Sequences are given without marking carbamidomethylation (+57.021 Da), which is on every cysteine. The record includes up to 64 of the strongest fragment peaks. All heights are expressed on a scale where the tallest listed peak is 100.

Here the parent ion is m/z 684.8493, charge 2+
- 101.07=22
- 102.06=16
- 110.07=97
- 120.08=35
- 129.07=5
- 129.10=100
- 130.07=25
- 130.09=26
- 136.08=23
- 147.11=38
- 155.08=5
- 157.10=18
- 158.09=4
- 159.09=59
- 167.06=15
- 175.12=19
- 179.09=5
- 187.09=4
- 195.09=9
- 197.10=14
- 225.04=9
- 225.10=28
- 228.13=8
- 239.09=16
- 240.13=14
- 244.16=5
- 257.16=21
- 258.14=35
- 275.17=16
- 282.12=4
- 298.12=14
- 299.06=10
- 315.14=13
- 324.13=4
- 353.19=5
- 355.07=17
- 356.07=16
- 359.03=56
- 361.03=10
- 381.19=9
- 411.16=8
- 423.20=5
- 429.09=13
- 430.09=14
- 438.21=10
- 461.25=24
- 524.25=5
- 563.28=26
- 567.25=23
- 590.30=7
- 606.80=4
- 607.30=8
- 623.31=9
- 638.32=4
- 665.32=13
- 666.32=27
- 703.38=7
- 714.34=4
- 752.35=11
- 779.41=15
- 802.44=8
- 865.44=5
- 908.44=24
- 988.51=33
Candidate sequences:
  [Carbamyl]-ISHGEVLEWQK	0.99
Modified residues: carbamylation on the N-terminus
Formula: C61H93N17O19
Calculated monoisotopic mass: 1367.6834 Da
Precursor error: +0.5 ppm
Explained intensity: 66%
Order not fixed by the main ion series: none
Explained peaks: 101.07: imm Q; 102.06: imm E; 110.07: imm H; 129.10: a1; 130.09: y1-NH3; 147.11: y1; 157.10: b1; 159.09: imm W; 195.09: int HG; 197.10: int SH-CO; 225.10: int SH; 257.16: y2-H2O; 258.14: y2-NH3; 275.17: y2; 282.12: int SHG; 315.14: int WQ; 324.13: int HGE; 353.19: a3; 381.19: b3; 411.16: int SHGE; 423.20: int HGEV; 438.21: b4; 461.25: y3; 563.28: y9 2+; 567.25: b5; 590.30: y4; 606.80: y10 2+; 638.32: a6; 666.32: b6; 703.38: y5; 779.41: b7; 802.44: y6; 908.44: b8; 988.51: y8

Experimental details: Species sampled: Homo sapiens. Experimental condition: material: lung tissue; clinical group: lung squamous cell carcinoma tumor; method: label-free LC-MS/MS, Q Exactive, basic reversed-phase fractionation; fraction: bRPLC fraction 01. The digest was prepared with trypsin. Fragmentation was carried out by HCD.